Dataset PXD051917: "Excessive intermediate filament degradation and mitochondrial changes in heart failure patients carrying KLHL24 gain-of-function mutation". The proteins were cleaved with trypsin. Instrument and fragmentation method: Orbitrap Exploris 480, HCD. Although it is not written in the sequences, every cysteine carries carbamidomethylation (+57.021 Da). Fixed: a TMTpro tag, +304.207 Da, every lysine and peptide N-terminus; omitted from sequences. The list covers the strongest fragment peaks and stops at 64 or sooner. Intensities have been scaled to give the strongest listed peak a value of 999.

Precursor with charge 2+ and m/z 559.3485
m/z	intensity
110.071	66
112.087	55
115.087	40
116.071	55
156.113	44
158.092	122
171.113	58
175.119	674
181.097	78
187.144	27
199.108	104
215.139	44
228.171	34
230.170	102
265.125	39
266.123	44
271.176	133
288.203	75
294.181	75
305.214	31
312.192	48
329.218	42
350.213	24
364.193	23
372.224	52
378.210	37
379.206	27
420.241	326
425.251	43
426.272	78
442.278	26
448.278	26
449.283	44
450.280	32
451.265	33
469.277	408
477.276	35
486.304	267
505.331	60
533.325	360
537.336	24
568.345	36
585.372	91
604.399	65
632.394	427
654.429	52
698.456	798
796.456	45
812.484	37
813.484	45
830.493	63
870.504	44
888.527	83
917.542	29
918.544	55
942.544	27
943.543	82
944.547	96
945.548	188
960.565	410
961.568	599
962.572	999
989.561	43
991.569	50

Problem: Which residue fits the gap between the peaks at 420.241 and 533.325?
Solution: The observed gap, 113.084, agrees with the residue mass of leucine or isoleucine (L/I), 113.084.

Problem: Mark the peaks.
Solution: 175.119 [y1 +R]; 288.203 [y2 +L]; 486.304 [y4 +PT]; 585.372 [y5 +V]; 698.456 [y6 +I]; 420.241 [b1 +D]; 533.325 [b2 +I]; 632.394 [b3 +V]; 830.493 [b5 +PT]; 158.092 [y1-NH3]; 271.176 [y2-NH3]; 372.224 [y3-NH3]; 469.277 [y4-NH3]; 568.345 [y5-NH3]; 812.484 [b5-H2O]; 505.331 [a2]; 604.399 [a3]; 171.113 [PT-CO internal]; 181.097 [PT-H2O internal]; 187.144 [TL-CO internal]; 199.108 [PT internal]; 215.139 [TL internal]; 294.181 [PTL-H2O internal]; 312.192 [PTL internal]; 112.087 [R-NH3 immonium]; 305.214 [tag ion]

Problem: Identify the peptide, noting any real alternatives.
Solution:
- DIVPTLR 0.98